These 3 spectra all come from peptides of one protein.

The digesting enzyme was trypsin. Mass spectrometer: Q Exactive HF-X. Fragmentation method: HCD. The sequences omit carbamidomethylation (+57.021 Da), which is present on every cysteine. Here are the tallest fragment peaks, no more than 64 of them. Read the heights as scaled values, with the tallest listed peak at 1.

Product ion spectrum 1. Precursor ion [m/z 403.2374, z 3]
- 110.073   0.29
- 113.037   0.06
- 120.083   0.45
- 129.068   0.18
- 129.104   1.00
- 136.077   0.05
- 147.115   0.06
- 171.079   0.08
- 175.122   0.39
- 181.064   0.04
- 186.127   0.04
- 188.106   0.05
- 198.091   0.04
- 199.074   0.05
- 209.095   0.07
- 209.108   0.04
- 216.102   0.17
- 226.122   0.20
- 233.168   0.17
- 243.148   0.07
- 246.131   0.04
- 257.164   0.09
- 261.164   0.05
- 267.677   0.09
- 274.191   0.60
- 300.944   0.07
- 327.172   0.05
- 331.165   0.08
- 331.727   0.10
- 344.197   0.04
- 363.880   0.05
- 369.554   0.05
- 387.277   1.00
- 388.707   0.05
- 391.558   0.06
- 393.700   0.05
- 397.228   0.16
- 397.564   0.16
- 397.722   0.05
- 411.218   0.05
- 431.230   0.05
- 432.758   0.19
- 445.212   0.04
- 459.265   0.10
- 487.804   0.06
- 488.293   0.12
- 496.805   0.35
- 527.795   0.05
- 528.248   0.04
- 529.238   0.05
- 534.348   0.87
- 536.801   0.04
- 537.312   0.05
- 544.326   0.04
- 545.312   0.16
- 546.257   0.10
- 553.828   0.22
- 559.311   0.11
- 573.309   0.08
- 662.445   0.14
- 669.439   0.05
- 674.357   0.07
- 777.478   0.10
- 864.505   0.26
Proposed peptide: TNKSDKFIVR
Conf.: 99%
Ions assigned:
- 110.073   0.29 "?"
- 113.037   0.06 "?"
- 120.083   0.45 "immonium F"
- 129.068   0.18 "?"
- 129.104   1.00 "?"
- 136.077   0.05 "?"
- 147.115   0.06 "?"
- 171.079   0.08 "?"
- 175.122   0.39 "y1"
- 181.064   0.04 "?"
- 186.127   0.04 "?"
- 188.106   0.05 "a2"
- 198.091   0.04 "b2-H2O"
- 199.074   0.05 "b2-NH3"
- 209.095   0.07 "?"
- 209.108   0.04 "?"
- 216.102   0.17 "b2"
- 226.122   0.20 "?"
- 233.168   0.17 "int(FI-CO)"
- 243.148   0.07 "int(NK)"
- 246.131   0.04 "?"
- 257.164   0.09 "y2-NH3"
- 261.164   0.05 "int(FI)"
- 267.677   0.09 "y4^2"
- 274.191   0.60 "y2"
- 300.944   0.07 "?"
- 327.172   0.05 "b3-NH3"
- 331.165   0.08 "int(KSD)"
- 331.727   0.10 "y5^2"
- 344.197   0.04 "b3"
- 363.880   0.05 "?"
- 369.554   0.05 "y9^3"
- 387.277   1.00 "y3"
- 388.707   0.05 "?"
- 391.558   0.06 "?"
- 393.700   0.05 "?"
- 397.228   0.16 "?"
- 397.564   0.16 "prec-NH3^3"
- 397.722   0.05 "?"
- 411.218   0.05 "b7^2"
- 431.230   0.05 "b4"
- 432.758   0.19 "y7^2"
- 445.212   0.04 "int(NKSD)"
- 459.265   0.10 "int(KSDK)"
- 487.804   0.06 "y8-H2O^2"
- 488.293   0.12 "y8-NH3^2"
- 496.805   0.35 "y8^2"
- 527.795   0.05 "?"
- 528.248   0.04 "b5-H2O"
- 529.238   0.05 "b5-NH3"
- 534.348   0.87 "y4"
- 536.801   0.04 "?"
- 537.312   0.05 "?"
- 544.326   0.04 "?"
- 545.312   0.16 "y9-NH3^2"
- 546.257   0.10 "b5"
- 553.828   0.22 "y9^2"
- 559.311   0.11 "?"
- 573.309   0.08 "?"
- 662.445   0.14 "y5"
- 669.439   0.05 "?"
- 674.357   0.07 "b6"
- 777.478   0.10 "y6"
- 864.505   0.26 "y7"

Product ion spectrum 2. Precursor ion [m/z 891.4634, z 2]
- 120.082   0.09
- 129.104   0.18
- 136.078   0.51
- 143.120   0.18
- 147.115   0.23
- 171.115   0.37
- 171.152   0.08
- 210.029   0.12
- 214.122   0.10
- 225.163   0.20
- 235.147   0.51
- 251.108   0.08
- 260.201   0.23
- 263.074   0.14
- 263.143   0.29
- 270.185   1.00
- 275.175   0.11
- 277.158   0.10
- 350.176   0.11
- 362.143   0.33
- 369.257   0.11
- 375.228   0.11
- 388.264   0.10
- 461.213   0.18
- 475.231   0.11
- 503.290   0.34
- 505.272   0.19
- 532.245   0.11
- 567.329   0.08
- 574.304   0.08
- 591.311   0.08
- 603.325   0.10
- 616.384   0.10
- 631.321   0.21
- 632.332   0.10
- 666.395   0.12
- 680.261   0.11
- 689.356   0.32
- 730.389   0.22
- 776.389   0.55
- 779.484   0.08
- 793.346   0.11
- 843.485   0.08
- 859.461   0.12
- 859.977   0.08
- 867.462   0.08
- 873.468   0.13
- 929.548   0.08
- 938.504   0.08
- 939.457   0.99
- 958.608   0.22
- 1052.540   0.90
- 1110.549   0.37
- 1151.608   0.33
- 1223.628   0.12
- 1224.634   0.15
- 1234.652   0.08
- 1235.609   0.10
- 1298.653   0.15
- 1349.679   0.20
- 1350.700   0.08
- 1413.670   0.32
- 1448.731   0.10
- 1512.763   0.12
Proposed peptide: GLVVDM(ox)VIYSGEGADIK
Conf.: 99%
Ions assigned:
- 120.082   0.09 "?"
- 129.104   0.18 "y1-H2O"
- 136.078   0.51 "immonium Y"
- 143.120   0.18 "a2"
- 147.115   0.23 "y1"
- 171.115   0.37 "b2"
- 171.152   0.08 "?"
- 210.029   0.12 "?"
- 214.122   0.10 "?"
- 225.163   0.20 "?"
- 235.147   0.51 "?"
- 251.108   0.08 "int(YS)"
- 260.201   0.23 "y2"
- 263.074   0.14 "int(DM(ox))"
- 263.143   0.29 "?"
- 270.185   1.00 "b3"
- 275.175   0.11 "?"
- 277.158   0.10 "int(IY)"
- 350.176   0.11 "?"
- 362.143   0.33 "int(VDM(ox))"
- 369.257   0.11 "b4"
- 375.228   0.11 "y3"
- 388.264   0.10 "?"
- 461.213   0.18 "int(VVDM(ox))"
- 475.231   0.11 "int(DM(ox)VI)"
- 503.290   0.34 "y5"
- 505.272   0.19 "?"
- 532.245   0.11 "?"
- 567.329   0.08 "?"
- 574.304   0.08 "?"
- 591.311   0.08 "?"
- 603.325   0.10 "a6"
- 616.384   0.10 "?"
- 631.321   0.21 "b6"
- 632.332   0.10 "y6"
- 666.395   0.12 "b7-CH4SO"
- 680.261   0.11 "?"
- 689.356   0.32 "y7"
- 730.389   0.22 "b7"
- 776.389   0.55 "y8"
- 779.484   0.08 "?"
- 793.346   0.11 "?"
- 843.485   0.08 "b8"
- 859.461   0.12 "prec-CH4SO^2"
- 859.977   0.08 "?"
- 867.462   0.08 "?"
- 873.468   0.13 "?"
- 929.548   0.08 "?"
- 938.504   0.08 "?"
- 939.457   0.99 "y9"
- 958.608   0.22 "?"
- 1052.540   0.90 "y10"
- 1110.549   0.37 "?"
- 1151.608   0.33 "y11"
- 1223.628   0.12 "?"
- 1224.634   0.15 "?"
- 1234.652   0.08 "y12-CH4SO"
- 1235.609   0.10 "?"
- 1298.653   0.15 "y12"
- 1349.679   0.20 "y13-CH4SO"
- 1350.700   0.08 "?"
- 1413.670   0.32 "y13"
- 1448.731   0.10 "?"
- 1512.763   0.12 "?"

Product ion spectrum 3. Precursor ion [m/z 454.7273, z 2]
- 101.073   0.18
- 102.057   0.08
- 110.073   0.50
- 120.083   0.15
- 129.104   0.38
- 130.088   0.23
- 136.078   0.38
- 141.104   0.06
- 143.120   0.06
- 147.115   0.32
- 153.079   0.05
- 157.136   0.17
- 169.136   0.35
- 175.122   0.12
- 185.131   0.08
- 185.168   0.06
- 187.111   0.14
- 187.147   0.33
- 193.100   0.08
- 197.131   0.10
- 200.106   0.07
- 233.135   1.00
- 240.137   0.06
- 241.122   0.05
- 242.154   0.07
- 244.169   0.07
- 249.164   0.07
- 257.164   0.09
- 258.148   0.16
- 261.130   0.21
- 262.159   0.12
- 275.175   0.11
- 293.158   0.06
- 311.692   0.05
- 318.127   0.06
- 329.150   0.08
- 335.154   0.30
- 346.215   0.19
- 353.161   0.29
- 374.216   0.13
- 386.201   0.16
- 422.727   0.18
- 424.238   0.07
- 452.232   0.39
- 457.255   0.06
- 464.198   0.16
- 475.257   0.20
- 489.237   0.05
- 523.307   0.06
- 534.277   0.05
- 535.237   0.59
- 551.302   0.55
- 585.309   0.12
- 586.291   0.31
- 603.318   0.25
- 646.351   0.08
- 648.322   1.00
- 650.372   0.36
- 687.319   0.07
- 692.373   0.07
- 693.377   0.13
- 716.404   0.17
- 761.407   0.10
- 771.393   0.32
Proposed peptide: M(ox)ILAECR
Conf.: 99%
Ions assigned:
- 101.073   0.18 "?"
- 102.057   0.08 "immonium E"
- 110.073   0.50 "?"
- 120.083   0.15 "?"
- 129.104   0.38 "?"
- 130.088   0.23 "?"
- 136.078   0.38 "?"
- 141.104   0.06 "?"
- 143.120   0.06 "?"
- 147.115   0.32 "?"
- 153.079   0.05 "?"
- 157.136   0.17 "?"
- 169.136   0.35 "?"
- 175.122   0.12 "y1"
- 185.131   0.08 "?"
- 185.168   0.06 "?"
- 187.111   0.14 "?"
- 187.147   0.33 "?"
- 193.100   0.08 "?"
- 197.131   0.10 "b2-CH4SO"
- 200.106   0.07 "?"
- 233.135   1.00 "a2"
- 240.137   0.06 "?"
- 241.122   0.05 "?"
- 242.154   0.07 "?"
- 244.169   0.07 "?"
- 249.164   0.07 "?"
- 257.164   0.09 "?"
- 258.148   0.16 "?"
- 261.130   0.21 "b2"
- 262.159   0.12 "?"
- 275.175   0.11 "?"
- 293.158   0.06 "?"
- 311.692   0.05 "?"
- 318.127   0.06 "y2-NH3"
- 329.150   0.08 "?"
- 335.154   0.30 "y2"
- 346.215   0.19 "?"
- 353.161   0.29 "?"
- 374.216   0.13 "b3"
- 386.201   0.16 "?"
- 422.727   0.18 "prec-CH4SO^2"
- 424.238   0.07 "?"
- 452.232   0.39 "?"
- 457.255   0.06 "?"
- 464.198   0.16 "y3"
- 475.257   0.20 "?"
- 489.237   0.05 "?"
- 523.307   0.06 "?"
- 534.277   0.05 "?"
- 535.237   0.59 "y4"
- 551.302   0.55 "?"
- 585.309   0.12 "?"
- 586.291   0.31 "?"
- 603.318   0.25 "?"
- 646.351   0.08 "?"
- 648.322   1.00 "y5"
- 650.372   0.36 "?"
- 687.319   0.07 "?"
- 692.373   0.07 "?"
- 693.377   0.13 "?"
- 716.404   0.17 "?"
- 761.407   0.10 "y6"
- 771.393   0.32 "?"

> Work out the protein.
Large ribosomal subunit protein uL2 (rplB, A0A1D2JV97, Brochothrix thermosphacta).

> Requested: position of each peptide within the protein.
GLVVDMVIYSGEGADIK (109-125), MILAECR (184-190), TNKSDKFIVR (264-273).

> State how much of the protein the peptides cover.
The peptides include 34 of the 277 residues of the protein (12%).